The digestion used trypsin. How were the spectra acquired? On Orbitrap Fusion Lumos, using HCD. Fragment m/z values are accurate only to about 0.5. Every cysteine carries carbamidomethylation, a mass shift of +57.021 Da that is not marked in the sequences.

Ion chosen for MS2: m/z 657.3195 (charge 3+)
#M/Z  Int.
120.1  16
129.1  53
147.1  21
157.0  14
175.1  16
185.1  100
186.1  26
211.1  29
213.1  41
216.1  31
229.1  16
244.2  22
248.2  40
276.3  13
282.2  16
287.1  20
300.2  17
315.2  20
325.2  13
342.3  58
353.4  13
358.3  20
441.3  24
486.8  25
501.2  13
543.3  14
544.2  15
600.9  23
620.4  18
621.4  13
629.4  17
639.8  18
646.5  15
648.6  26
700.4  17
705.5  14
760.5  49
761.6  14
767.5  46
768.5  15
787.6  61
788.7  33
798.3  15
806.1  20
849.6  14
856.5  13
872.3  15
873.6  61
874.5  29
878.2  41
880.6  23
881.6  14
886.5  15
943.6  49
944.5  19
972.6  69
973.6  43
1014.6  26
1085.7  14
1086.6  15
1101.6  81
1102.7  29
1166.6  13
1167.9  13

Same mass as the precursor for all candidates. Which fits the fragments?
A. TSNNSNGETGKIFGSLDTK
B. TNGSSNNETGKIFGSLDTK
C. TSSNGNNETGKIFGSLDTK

Option B.

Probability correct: 99%
Fragment annotation: imm F (120.1), y1-H2O (129.1), y1 (147.1), b2 (216.1), y2 (248.2), y5++ (282.2), b6-H2O (543.3), b6-NH3 (544.2), y6 (620.4), y12++ (648.6), y13++ (705.5), y7 (767.5), y7 isotope (768.5), y15++ (806.1), y16++ (849.6), y17++ (878.2), y8 (880.6), y8 isotope (881.6), y11 (1166.6)